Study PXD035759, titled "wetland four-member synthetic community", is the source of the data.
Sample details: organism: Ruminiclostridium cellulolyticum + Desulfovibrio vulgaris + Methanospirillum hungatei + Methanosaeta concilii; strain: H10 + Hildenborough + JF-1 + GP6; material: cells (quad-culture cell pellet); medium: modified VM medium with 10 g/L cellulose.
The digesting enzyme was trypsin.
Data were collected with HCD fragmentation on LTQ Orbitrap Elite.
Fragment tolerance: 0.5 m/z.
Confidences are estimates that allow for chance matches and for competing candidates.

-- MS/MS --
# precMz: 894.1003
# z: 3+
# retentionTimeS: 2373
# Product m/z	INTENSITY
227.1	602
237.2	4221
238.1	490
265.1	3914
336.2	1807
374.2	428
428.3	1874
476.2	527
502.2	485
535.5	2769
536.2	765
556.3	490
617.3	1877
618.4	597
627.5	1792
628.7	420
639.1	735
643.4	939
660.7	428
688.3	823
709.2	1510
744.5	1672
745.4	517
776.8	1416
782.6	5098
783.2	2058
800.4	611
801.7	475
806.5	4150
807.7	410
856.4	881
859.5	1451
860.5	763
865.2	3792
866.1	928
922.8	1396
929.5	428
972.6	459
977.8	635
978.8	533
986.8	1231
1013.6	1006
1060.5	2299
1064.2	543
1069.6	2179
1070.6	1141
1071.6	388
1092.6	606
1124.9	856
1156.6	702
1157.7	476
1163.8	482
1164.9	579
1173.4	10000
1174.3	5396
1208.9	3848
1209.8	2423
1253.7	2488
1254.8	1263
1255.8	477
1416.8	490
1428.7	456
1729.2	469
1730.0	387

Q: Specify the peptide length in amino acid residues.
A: Its length is 24 residues.

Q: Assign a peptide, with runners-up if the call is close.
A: TYAPEFQDPSKYPSPLDTSQPVGR (secure)

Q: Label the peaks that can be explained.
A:
- 428.3: y4
- 556.3: y5
- 643.4: y6
- 744.5: y7
- 859.5: y8
- 972.6: y9
- 1069.6: y10
- 535.5: y10^2
- 1156.6: y11
- 1253.7: y12
- 627.5: y12^2
- 1416.8: y13
- 865.2: y16^2
- 922.8: y17^2
- 986.8: y18^2
- 1124.9: y20^2
- 1173.4: y21^2
- 782.6: y21^3
- 1208.9: y22^2
- 265.1: b2
- 336.2: b3
- 806.5: b14^2
- 237.2: a2
- 709.2: y13^2 or b6
- 745.4: y7 iso1
- 860.5: y8 iso1
- 1070.6: y10 iso1
- 1157.7: y11 iso1
- 1254.8: y12 iso1

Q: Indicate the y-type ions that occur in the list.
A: y4, y5, y6, y7, y8, y9, y10, y11, y12, y13, y16, y17, y18, y20, y21 and y22.

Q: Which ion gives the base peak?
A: Identity of m/z 1173.4: y21^2 - the last 21 residues (PEFQDPSKYPSPLDTSQPVGR), charge 2+.

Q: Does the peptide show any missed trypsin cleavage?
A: missed=1; after K11.

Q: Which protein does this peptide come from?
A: Endoglucanase F (celCCF, P37698, Ruminiclostridium cellulolyticum), residues 139 to 162.